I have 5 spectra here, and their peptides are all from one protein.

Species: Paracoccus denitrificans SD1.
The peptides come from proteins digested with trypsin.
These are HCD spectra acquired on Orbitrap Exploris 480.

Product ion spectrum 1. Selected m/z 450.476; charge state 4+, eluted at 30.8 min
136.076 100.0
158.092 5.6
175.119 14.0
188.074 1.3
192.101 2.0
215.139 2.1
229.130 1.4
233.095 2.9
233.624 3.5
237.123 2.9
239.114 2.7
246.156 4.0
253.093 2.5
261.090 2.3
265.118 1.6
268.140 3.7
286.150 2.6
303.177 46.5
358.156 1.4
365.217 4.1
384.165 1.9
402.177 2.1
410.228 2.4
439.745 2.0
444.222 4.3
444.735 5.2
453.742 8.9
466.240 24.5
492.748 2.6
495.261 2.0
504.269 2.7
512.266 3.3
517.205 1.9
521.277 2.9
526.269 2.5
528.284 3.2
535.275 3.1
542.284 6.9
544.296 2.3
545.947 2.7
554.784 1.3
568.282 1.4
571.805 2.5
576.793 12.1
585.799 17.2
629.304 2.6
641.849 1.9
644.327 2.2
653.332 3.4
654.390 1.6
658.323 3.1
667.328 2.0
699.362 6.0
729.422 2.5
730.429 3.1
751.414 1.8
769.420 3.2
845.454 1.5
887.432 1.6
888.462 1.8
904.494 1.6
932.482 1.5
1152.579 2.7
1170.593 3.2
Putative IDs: {"YTHDTIRPVSYYGAR": "very strong"}
Peak assignments:
175.119  y1
246.156  y2
303.177  y3
466.240  y4
233.624  y4²⁺
629.304  y5
641.849  y11²⁺
699.362  y12²⁺
512.266  y13³⁺
545.947  y14³⁺
265.118  b2
402.177  b3
517.205  b4
887.432  b7
444.222  b7²⁺
492.748  b8²⁺
542.284  b9²⁺
1170.593  b10
585.799  b10²⁺
667.328  b11²⁺
158.092  y1-NH3
229.130  y2-NH3
286.150  y3-NH3
526.269  y9-NH3²⁺
384.165  b3-H2O
1152.579  b10-H2O
576.793  b10-H2O²⁺
658.323  b11-H2O²⁺
237.123  a2
215.139  internal-TI
239.114  internal-TH
253.093  internal-HD
136.076  immonium Y

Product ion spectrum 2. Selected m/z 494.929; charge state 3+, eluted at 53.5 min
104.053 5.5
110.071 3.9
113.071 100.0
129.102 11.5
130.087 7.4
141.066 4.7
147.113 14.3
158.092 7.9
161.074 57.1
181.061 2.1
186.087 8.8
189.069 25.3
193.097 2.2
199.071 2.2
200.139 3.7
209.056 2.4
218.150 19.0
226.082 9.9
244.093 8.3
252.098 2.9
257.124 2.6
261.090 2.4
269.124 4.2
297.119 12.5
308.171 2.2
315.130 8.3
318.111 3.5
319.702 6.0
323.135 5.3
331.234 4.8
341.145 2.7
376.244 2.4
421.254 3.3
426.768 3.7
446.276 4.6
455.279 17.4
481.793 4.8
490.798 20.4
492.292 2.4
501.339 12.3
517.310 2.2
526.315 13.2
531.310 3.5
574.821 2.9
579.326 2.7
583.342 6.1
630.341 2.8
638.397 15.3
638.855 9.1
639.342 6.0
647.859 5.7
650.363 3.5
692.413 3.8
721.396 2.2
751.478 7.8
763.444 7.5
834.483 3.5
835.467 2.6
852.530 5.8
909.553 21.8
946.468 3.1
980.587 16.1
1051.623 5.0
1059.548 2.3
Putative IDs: {"GMENAAGTLHGLIAK": "very strong"}
Peak assignments:
147.113  y1
218.150  y2
331.234  y3
501.339  y5
638.397  y6
319.702  y6²⁺
751.478  y7
376.244  y7²⁺
852.530  y8
426.768  y8²⁺
909.553  y9
455.279  y9²⁺
980.587  y10
490.798  y10²⁺
1051.623  y11
526.315  y11²⁺
583.342  y12²⁺
647.859  y13²⁺
189.069  b2
318.111  b3
129.102  y1-H2O
130.087  y1-NH3
200.139  y2-H2O
446.276  y9-H2O²⁺
481.793  y10-H2O²⁺
517.310  y11-H2O²⁺
574.821  y12-NH3²⁺
638.855  y13-H2O²⁺
639.342  y13-NH3²⁺
161.074  a2
158.092  internal-NA-CO
186.087  internal-NA
226.082  internal-EN-H2O
244.093  internal-EN
257.124  internal-NAA
261.090  internal-ME
297.119  internal-ENA-H2O
308.171  internal-LHG
315.130  internal-ENA
421.254  internal-LHGL
104.053  immonium M
110.071  immonium H

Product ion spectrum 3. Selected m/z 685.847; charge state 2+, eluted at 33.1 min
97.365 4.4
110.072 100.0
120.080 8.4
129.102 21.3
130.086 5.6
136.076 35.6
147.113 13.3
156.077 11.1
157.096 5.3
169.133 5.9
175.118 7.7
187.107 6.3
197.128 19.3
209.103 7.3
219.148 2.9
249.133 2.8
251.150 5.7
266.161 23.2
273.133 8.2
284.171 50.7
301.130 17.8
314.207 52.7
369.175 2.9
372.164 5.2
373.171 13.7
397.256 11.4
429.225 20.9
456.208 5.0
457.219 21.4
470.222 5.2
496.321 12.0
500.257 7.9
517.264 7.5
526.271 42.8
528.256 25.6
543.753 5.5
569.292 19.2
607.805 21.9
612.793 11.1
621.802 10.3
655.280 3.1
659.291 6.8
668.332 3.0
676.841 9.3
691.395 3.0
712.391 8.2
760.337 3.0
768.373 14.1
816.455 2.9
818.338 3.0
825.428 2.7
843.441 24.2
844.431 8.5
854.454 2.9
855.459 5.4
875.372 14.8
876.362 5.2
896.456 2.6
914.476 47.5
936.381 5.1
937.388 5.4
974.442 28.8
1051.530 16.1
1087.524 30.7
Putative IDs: {"GVYHAMTDVIHK": "very strong"}
Peak assignments:
147.113  y1
284.171  y2
397.256  y3
496.321  y4
712.391  y6
843.441  y7
914.476  y8
1051.530  y9
526.271  y9²⁺
607.805  y10²⁺
157.096  b2
457.219  b4
528.256  b5
659.291  b6
760.337  b7
875.372  b8
974.442  b9
1087.524  b10
612.793  b11²⁺
130.086  y1-NH3
266.161  y2-H2O
825.428  y7-H2O
896.456  y8-H2O
517.264  y9-H2O²⁺
129.102  a2
429.225  a4
500.257  a5
676.841  prec-H2O²⁺
209.103  internal-HA
251.150  internal-IH
273.133  internal-YH-CO
301.130  internal-YH
372.164  internal-YHA
110.072  immonium H
136.076  immonium Y

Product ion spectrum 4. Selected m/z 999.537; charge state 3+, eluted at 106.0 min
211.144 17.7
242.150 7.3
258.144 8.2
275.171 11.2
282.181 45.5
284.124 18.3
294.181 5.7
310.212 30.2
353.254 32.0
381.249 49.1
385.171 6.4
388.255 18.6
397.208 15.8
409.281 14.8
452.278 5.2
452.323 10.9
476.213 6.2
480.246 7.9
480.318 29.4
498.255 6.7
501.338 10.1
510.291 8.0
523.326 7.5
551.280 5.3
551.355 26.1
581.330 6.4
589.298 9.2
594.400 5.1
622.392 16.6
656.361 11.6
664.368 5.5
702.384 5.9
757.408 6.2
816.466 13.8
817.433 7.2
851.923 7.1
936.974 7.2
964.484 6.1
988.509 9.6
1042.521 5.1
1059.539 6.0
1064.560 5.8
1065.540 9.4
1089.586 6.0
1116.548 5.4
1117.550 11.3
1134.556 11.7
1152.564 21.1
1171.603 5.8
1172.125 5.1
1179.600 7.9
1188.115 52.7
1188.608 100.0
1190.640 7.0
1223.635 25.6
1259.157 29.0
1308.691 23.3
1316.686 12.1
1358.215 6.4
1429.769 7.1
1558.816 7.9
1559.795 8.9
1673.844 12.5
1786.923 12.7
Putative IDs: {"APLVVAAPTYNIIDELKAEGDWEILQK": "very strong"}
Peak assignments:
275.171  y2
388.255  y3
501.338  y4
816.466  y6
988.509  y8
1117.550  y9
1316.686  y11
1429.769  y12
1558.816  y13
1673.844  y14
1786.923  y15
1188.115  y20²⁺
1223.635  y21²⁺
1259.157  y22²⁺
1308.691  y23²⁺
1358.215  y24²⁺
282.181  b3
381.249  b4
480.318  b5
551.355  b6
622.392  b7
258.144  y2-NH3
1179.600  y20-NH3²⁺
353.254  a4
452.323  a5
594.400  a7
211.144  internal-PL
242.150  internal-LQ
310.212  internal-PLV
409.281  internal-PLVV
476.213  internal-PTYN
589.298  internal-PTYNI
702.384  internal-PTYNII
1188.608  y20²⁺+i

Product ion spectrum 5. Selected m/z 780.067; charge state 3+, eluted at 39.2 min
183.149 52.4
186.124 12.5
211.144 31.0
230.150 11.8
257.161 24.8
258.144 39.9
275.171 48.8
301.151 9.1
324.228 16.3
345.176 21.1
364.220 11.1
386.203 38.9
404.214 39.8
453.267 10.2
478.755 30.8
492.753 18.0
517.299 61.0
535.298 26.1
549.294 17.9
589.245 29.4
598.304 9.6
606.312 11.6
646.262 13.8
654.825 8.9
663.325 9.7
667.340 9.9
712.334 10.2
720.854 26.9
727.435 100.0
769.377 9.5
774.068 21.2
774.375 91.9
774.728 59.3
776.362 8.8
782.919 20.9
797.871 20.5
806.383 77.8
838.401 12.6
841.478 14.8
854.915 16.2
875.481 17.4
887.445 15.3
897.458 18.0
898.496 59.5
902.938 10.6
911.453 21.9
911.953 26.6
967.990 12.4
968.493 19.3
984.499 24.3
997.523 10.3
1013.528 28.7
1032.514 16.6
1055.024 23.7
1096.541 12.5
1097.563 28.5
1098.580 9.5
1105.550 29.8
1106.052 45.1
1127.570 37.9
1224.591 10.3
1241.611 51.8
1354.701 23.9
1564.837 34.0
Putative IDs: {"KTDEDGKPILNNDGNPILEQK": "very strong"}
Peak assignments:
275.171  y2
404.214  y3
517.299  y4
727.435  y6
364.220  y6²⁺
841.478  y7
898.496  y8
1013.528  y9
1127.570  y10
1241.611  y11
1354.701  y12
1564.837  y14
782.919  y14²⁺
875.481  y16²⁺
997.523  y18²⁺
1055.024  y19²⁺
1105.550  y20²⁺
230.150  b2
345.176  b3
589.245  b5
646.262  b6
984.499  b9
492.753  b9²⁺
549.294  b10²⁺
606.312  b11²⁺
720.854  b13²⁺
806.383  b15²⁺
854.915  b16²⁺
911.453  b17²⁺
967.990  b18²⁺
1032.514  b19²⁺
1096.541  b20²⁺
257.161  y2-H2O
258.144  y2-NH3
386.203  y3-H2O
1224.591  y11-NH3
654.825  b12-NH3²⁺
712.334  b13-NH3²⁺
797.871  b15-NH3²⁺
902.938  b17-NH3²⁺
774.068  prec-H2O³⁺
183.149  internal-PI-CO
186.124  internal-GK
211.144  internal-PI
301.151  internal-DGK
324.228  internal-PIL
453.267  internal-PILE
667.340  internal-PILNND
911.953  b17²⁺+i
968.493  b18²⁺+i
1106.052  y20²⁺+i

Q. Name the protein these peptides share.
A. Aconitase (Pden_4567, A1BAT6).

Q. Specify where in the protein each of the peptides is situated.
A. KTDEDGKPILNNDGNPILEQK (302-322), GVYHAMTDVIHK (508-519), GMENAAGTLHGLIAK (664-678), YTHDTIRPVSYYGAR (732-746), APLVVAAPTYNIIDELKAEGDWEILQK (785-811).

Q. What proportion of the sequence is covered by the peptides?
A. 90 of 930 residues (10%).